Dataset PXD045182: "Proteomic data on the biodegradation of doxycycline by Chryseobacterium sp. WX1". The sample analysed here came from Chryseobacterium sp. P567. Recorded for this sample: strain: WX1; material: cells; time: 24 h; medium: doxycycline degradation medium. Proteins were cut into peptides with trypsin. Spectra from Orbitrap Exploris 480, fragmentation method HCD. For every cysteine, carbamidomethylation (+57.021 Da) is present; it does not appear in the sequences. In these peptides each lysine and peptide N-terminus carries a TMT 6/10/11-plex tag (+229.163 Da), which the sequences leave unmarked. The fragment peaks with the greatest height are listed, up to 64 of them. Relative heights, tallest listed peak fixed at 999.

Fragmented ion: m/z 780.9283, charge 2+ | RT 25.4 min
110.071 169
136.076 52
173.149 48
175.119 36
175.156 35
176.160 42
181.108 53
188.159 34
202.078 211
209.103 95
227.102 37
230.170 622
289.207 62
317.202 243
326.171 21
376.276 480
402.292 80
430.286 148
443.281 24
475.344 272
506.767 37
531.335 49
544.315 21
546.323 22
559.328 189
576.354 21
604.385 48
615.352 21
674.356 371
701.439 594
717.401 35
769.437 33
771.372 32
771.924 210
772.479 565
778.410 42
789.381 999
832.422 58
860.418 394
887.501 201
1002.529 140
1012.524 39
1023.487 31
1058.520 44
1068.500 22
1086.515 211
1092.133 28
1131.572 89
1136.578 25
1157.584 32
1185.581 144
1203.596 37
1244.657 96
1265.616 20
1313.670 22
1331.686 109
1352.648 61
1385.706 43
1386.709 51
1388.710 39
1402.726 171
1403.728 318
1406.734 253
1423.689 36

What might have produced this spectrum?
SLEDDAPEVK - 99%

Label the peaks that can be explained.
b(5) at 789.38, cleaved tag at 230.17, y(4) at 701.44, y(5) at 772.48, y(1) at 376.28, b(6) at 860.42, b(4) at 674.36, y(2) at 475.34, b(1) at 317.20, b(8) at 1086.52, precursor-H2O++ at 771.92, y(6) at 887.50, b(3) at 559.33, b(2) at 430.29, b(9) at 1185.58, y(7) at 1002.53, y(9) at 1244.66, y(8) at 1131.57, a(2) at 402.29, a(1) at 289.21, a(6) at 832.42, a(3) at 531.34, y(3) at 604.39, a(8) at 1058.52, internal PE at 227.10, a(9) at 1157.58, b(5)-H2O at 771.37, b(8)-H2O at 1068.50, internal PEV at 326.17

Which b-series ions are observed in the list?
b1, b2, b3, b4, b5, b6, b8 and b9.